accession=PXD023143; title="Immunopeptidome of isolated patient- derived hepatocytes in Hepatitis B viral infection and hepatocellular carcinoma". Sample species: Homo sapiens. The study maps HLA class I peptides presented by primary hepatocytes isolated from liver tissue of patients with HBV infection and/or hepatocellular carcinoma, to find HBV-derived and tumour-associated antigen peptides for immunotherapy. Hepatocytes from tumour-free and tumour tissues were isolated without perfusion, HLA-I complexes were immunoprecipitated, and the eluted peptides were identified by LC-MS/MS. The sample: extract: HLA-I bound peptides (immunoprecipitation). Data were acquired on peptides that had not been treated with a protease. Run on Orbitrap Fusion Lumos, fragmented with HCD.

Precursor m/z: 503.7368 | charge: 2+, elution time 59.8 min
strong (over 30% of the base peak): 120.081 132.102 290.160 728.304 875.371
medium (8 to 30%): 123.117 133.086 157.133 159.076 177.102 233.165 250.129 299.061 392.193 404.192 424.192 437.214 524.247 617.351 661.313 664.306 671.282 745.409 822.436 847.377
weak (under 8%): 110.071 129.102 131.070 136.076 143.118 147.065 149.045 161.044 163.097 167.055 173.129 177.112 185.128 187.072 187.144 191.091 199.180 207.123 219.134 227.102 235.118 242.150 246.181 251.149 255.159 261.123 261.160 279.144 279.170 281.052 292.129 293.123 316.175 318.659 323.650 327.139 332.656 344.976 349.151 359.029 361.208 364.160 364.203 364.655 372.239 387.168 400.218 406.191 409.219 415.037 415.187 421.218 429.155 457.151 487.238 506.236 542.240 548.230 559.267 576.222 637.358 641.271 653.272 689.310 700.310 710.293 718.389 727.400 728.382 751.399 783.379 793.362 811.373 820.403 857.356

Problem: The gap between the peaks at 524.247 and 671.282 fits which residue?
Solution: Measured gap 147.035 versus residue mass 147.035: a match to methionine (M) with oxidation.

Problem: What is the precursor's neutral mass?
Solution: With 1.00728 as the proton mass, (m/z − 1.00728) × 2 = 1005.459 Da.

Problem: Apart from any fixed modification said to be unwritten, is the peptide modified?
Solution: Yep: oxidation on M6.

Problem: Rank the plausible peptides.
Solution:
* DAIHSM[Oxidation]GFI (0.99)

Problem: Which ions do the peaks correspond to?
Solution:
ion	m/z
imm. H	110.071
imm. F	120.081
y1	132.102
a2	159.076
b2	187.072
y2-H2O	261.160
y2	279.170
b6-H2O²⁺	327.139
b7²⁺	364.655
a4	409.219
internal HSM[Oxidation]G	429.155
b4	437.214
b5-H2O	506.236
b5	524.247
b6-H2O	653.272
b7-CH4SO	664.306
b6	671.282
y6-H2O	689.310
a7	700.310
b7-H2O	710.293
b7	728.304
b8-CH4SO	811.373
y7	820.403
a8	847.377
b8-H2O	857.356
b8	875.371

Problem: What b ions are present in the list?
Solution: b2, b4, b5, b6, b7 and b8.

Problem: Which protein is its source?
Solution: Rho-associated protein kinase 1 (ROCK1, Q13464), residues 187 to 195.

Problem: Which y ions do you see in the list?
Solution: y1, y2 and y7.

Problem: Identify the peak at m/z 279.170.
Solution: The peak at m/z 279.170 belongs to y2, i.e. the last 2 residues (FI), charge 1+.